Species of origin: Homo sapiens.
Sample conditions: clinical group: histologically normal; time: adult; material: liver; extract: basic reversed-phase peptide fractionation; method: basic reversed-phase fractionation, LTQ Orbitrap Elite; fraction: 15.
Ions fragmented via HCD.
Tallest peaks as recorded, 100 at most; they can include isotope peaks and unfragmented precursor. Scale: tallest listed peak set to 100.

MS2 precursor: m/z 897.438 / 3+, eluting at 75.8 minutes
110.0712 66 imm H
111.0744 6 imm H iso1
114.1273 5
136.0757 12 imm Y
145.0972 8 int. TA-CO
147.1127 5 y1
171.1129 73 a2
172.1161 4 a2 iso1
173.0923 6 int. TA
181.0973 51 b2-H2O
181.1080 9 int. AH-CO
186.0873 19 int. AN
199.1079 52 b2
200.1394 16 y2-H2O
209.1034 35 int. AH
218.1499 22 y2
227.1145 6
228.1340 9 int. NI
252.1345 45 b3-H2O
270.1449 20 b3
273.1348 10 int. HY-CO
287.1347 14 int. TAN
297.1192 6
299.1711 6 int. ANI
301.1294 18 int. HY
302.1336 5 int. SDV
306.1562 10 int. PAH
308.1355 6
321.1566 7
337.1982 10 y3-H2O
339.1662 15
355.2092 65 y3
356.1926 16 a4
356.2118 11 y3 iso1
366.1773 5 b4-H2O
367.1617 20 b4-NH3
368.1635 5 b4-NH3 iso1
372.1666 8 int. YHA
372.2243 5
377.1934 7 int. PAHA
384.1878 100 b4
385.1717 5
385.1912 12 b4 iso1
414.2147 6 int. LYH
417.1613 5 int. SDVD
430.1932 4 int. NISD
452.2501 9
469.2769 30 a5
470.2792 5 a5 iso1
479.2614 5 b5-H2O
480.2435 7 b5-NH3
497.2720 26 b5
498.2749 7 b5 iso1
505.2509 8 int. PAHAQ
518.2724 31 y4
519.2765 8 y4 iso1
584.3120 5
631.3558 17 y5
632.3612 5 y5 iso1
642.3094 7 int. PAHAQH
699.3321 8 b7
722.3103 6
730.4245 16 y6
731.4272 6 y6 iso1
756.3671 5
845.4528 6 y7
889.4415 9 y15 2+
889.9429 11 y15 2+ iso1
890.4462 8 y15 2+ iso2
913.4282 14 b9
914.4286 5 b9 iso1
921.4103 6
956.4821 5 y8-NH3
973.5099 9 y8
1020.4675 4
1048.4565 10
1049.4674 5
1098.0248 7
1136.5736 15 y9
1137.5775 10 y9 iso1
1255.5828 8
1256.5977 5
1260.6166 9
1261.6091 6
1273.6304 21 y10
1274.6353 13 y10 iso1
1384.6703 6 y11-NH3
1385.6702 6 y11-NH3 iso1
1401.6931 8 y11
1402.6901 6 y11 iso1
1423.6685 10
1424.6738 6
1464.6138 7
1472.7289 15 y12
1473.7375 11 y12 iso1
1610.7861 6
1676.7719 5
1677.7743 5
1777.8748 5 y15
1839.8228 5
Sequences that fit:
* PTANISDVDPAHAQHYQDVLYHAK [99%]
Modified residues: none; Monoisotopic mass: 2689.2885 Da; Share of listed intensity explained: 86%; Backbone bonds with an ion: 18 of 23; Protein: Ras GTPase-activating-like protein IQGAP2 (IQGAP2, Q13576); Position in protein: 479-502; Species: Homo sapiens; Precursor neutral mass: 2689.292 Da